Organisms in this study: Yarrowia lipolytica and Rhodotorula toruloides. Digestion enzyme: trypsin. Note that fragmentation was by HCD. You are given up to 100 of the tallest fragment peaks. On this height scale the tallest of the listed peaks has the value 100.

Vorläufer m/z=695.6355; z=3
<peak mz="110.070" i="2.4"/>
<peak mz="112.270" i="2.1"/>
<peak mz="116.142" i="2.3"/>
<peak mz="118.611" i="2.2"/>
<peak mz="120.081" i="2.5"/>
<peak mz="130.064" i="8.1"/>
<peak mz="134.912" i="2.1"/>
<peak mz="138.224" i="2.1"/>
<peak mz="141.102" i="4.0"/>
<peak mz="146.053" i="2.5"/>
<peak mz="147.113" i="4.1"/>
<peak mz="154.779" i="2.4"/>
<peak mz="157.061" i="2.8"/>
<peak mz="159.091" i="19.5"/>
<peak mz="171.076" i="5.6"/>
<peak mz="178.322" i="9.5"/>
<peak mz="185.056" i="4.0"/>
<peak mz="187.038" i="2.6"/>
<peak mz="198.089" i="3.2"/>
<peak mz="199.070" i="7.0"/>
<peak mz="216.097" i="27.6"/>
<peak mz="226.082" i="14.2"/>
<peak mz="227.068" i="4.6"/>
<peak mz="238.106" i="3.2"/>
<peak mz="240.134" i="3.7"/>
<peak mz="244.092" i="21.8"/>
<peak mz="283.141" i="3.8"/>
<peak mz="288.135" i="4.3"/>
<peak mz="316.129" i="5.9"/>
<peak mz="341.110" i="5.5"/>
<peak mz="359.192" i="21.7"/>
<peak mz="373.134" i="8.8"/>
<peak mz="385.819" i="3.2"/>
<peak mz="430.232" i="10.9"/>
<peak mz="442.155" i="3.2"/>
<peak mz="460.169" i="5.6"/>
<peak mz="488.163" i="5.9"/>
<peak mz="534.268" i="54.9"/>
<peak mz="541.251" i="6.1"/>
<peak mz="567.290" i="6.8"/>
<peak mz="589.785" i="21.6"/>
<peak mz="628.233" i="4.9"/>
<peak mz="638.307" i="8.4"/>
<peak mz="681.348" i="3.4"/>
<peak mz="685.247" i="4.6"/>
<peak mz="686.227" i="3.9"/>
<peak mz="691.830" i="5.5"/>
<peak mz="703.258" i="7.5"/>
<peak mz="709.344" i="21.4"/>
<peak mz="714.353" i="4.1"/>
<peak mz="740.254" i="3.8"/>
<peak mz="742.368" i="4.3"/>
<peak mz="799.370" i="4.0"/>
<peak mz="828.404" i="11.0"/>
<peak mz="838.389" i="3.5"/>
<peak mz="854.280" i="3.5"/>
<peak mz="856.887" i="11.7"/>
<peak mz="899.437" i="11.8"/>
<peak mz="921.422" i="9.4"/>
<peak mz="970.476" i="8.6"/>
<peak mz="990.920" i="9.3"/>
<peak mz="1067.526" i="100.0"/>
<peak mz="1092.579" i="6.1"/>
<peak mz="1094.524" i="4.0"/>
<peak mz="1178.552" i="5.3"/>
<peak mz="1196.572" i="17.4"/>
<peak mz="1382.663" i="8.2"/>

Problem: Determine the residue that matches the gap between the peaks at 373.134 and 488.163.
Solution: A difference of 115.029 is observed; it matches aspartate (D), residue mass 115.027.

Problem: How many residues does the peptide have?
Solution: The peptide is 18 residues long.

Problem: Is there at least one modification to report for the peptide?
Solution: No reportable modification.

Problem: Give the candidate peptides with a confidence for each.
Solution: NEEDNTWEPAANFHAPDK
Confidence in the match: 99%
Close rivals: n/a

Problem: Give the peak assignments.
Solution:
* 110.070 = H immonium
* 120.081 = F immonium
* 147.113 = y1
* 159.091 = W immonium
* 216.097 = a2
* 226.082 = b2-H2O
* 227.068 = b2-NH3
* 240.134 = int PAA
* 244.092 = b2
* 288.135 = int TW
* 316.129 = int WE
* 359.192 = y3
* 373.134 = b3
* 430.232 = y4
* 460.169 = a4
* 488.163 = b4
* 534.268 = y10^2+
* 567.290 = y5
* 589.785 = y11-H2O^2+
* 638.307 = int PAANFH
* 685.247 = b6-H2O
* 686.227 = b6-NH3
* 691.830 = y12^2+
* 703.258 = b6
* 714.353 = y6
* 799.370 = y14^2+
* 828.404 = y7
* 856.887 = y15^2+
* 899.437 = y8
* 921.422 = y16^2+
* 970.476 = y9
* 1067.526 = y10
* 1178.552 = y11-H2O
* 1196.572 = y11
* 1382.663 = y12

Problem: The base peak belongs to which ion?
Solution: m/z 1067.526 is y10: the last 10 residues (PAANFHAPDK), charge 1+.

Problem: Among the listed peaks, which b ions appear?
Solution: b2, b3, b4 and b6.